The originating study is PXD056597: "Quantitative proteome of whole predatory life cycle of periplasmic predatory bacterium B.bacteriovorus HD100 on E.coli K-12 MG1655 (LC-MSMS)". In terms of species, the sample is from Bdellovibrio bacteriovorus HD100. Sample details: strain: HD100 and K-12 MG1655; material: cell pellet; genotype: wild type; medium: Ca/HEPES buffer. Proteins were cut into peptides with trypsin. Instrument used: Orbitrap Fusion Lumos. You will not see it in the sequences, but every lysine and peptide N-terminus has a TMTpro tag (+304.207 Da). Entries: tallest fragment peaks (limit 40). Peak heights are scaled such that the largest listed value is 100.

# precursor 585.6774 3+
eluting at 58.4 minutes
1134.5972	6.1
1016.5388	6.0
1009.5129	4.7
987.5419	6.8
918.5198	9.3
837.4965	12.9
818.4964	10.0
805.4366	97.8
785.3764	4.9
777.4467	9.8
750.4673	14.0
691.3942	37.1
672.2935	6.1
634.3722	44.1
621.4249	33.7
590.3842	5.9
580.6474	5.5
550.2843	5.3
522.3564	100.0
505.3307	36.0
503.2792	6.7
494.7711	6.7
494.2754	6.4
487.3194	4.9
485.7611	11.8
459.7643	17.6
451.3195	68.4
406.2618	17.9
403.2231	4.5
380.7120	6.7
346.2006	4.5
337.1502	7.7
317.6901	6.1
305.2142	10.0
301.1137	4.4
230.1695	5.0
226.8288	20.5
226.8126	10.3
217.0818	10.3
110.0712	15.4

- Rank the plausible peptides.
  {"TVEGNLSEVAK": "99%"}

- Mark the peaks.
  217.0818  int SE
301.1137  int EGN
305.2142  intact tag
406.2618  b1
451.3195  y1
487.3194  b2-H2O
505.3307  b2
522.3564  y2
621.4249  y3
634.3722  b3
691.3942  b4
750.4673  y4
777.4467  a5
805.4366  b5
837.4965  y5
918.5198  b6
987.5419  b7-H2O
1134.5972  b8

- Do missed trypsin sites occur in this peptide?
  Zero.

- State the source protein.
  Uncharacterized protein (Bd1473, Q6MMZ6), residues 55 to 65.

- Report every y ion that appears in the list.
  y1, y2, y3, y4 and y5.

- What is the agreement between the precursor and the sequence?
  The theoretical m/z is 585.6763, which gives an error of +1.9 ppm.